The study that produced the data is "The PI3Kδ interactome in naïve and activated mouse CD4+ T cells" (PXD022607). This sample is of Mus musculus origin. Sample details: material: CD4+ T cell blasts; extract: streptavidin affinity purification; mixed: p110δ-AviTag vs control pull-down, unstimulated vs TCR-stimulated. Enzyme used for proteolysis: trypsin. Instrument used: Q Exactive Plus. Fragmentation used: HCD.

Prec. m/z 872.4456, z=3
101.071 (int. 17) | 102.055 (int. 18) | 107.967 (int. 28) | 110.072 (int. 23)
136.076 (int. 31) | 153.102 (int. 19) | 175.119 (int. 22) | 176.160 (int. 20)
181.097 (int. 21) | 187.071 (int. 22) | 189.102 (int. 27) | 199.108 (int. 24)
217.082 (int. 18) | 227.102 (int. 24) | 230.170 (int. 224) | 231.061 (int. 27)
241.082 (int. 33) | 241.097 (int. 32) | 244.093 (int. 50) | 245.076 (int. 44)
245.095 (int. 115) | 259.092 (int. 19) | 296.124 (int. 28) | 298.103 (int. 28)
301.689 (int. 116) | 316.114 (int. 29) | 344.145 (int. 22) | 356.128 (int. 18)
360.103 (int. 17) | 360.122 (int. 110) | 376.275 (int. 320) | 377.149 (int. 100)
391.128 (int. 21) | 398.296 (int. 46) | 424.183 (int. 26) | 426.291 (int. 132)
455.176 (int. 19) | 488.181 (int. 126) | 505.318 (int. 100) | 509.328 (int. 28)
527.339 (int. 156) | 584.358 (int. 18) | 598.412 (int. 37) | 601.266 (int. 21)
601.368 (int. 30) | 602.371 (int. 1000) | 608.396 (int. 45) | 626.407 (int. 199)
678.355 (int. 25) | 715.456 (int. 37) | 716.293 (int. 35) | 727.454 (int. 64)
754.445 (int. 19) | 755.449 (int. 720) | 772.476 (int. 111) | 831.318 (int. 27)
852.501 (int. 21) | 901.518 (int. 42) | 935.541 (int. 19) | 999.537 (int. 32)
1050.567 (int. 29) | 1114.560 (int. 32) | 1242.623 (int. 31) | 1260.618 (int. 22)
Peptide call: [TMT6plex]-PVTVEPM[Oxidation]DQLDDEEGLPEK[TMT6plex] (99%)
Modified residues: a TMT 6/10/11-plex tag on the N-terminus, oxidation on M7 and a TMT 6/10/11-plex tag on K19
Molecular formula: C107[13C]8H185N23[15N]2O41S
Share of listed intensity explained: 90%
Bond coverage: 15 of 18
Protein match: Non-POU domain-containing octamer-binding protein (Nono, Q99K48)
Taxon: Mus musculus
Neutral mass: 2614.315 Da
Residues the ladder does not order: P1-V2, D11-E13
Labelled peaks: Imm-Q at 101.071 | Imm-E at 102.055 | int. EG at 187.071 | int. EP-CO at 199.108 | int. DE-CO at 217.082 | int. EP at 227.102 | whole tag at 230.170 | int. DD at 231.061 | int. EE-H2O at 241.082 | int. DQ at 244.093 | int. DE at 245.076 | int. PM[Oxidation] at 245.095 | int. EE at 259.092 | int. EEG-H2O at 298.103 | y_3 2+ at 301.689 | int. EEG at 316.114 | int. LDD at 344.145 | int. DDE at 360.103 | int. PM[Oxidation]D at 360.122 | y_1 at 376.275 | int. M[Oxidation]DQ at 391.128 | a_2 at 398.296 | b_2 at 426.291 | int. PM[Oxidation]DQ at 488.181 | y_2 at 505.318 | b_3-H2O at 509.328 | b_3 at 527.339 | y_3-H2O at 584.358 | a_4 at 598.412 | int. PM[Oxidation]DQL at 601.266 | y_3 at 602.371 | b_4-H2O at 608.396 | b_4 at 626.407 | y_4 at 715.456 | int. PM[Oxidation]DQLD at 716.293 | a_5 at 727.454 | b_5 at 755.449 | y_5 at 772.476 | b_6 at 852.501 | y_6 at 901.518 | b_7-CH4SO at 935.541 | b_7 at 999.537 | b_8-CH4SO at 1050.567 | b_8 at 1114.560 | b_9 at 1242.623 | y_9 at 1260.618